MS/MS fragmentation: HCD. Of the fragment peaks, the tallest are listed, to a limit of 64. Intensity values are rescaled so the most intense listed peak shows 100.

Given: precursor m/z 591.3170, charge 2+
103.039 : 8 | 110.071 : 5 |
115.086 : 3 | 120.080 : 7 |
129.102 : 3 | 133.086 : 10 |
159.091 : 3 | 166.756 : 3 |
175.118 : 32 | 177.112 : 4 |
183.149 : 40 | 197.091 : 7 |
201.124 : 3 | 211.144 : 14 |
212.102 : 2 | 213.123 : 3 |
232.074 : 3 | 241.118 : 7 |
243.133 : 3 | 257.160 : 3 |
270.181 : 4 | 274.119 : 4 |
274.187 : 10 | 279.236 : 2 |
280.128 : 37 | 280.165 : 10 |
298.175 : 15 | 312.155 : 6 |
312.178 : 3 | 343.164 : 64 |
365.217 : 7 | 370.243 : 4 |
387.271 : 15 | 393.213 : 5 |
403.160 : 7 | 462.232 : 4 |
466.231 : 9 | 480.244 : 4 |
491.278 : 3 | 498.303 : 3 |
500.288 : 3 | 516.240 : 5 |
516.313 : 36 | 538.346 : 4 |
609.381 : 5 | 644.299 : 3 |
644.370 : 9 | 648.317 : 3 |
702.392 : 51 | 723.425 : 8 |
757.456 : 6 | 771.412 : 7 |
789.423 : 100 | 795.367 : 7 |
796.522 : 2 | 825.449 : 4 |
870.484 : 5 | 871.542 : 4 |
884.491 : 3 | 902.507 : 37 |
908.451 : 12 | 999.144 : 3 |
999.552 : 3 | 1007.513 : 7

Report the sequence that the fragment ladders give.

The precursor is at m/z 591.3170, its charge is 2+, and its neutral mass is 1180.619 Da.

y series, read from the C-terminus, beginning at water plus a proton (19.018):
y1 175.118: +156.100 = R
y2 274.187: +99.069 = V
y3 387.271: +113.084 = L/I
y4 516.313: +129.042 = E
y5 702.392: +186.079 = W
y6 789.423: +87.031 = S
y7 902.507: +113.084 = L/I
y8 999.552: +97.045 = P
From: last y ion; to: whole peptide (MH+); difference: 182.07 = an open gap

Stepping through the b ions from the N-terminus, beginning from a proton (1.007):
b? 280.128: +279.121 = an open gap
b? 393.213: +113.085 = L/I
b? 480.244: +87.031 = S
b? 795.367: +315.123 = a gap that may be E + W (this step gives no order)
b? 908.451: +113.084 = L/I
b? 1007.513: +99.062 = V
Last b ion to whole peptide (MH+, less water): 156.10 = R

What the steps support is <182.07>PLSWELVR; they leave the rest open. Mass does not tell L from I, so L stands for either.

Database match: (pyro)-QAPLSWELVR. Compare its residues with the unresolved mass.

The gap of 182.07 is (pyro)-QA, calculated 182.069.
Peptide mass: 1180.624 Da (calculated).

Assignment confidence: firm
Peak identities: [(789.423, "y6"), (702.392, "y5"), (183.149, "internal-PL-CO"), (280.128, "b3"), (902.507, "y7"), (516.313, "y4"), (175.118, "y1"), (298.175, "internal-PLS"), (387.271, "y3"), (211.144, "internal-PL"), (908.451, "b8"), (280.165, "internal-PLS-H2O"), (274.187, "y2"), (795.367, "b7"), (1007.513, "b9"), (365.217, "a4"), (771.412, "y6-H2O"), (403.160, "internal-SWE"), (516.240, "internal-LSWE"), (393.213, "b4"), (480.244, "b5"), (462.232, "b5-H2O"), (274.119, "internal-SW"), (370.243, "y3-NH3"), (999.552, "y8"), (884.491, "y7-H2O"), (498.303, "y4-H2O"), (491.278, "y8-H2O²⁺"), (243.133, "internal-EL"), (648.317, "b6-H2O"), (257.160, "y2-NH3"), (159.091, "W immonium"), (500.288, "y8²⁺"), (201.124, "internal-LS")]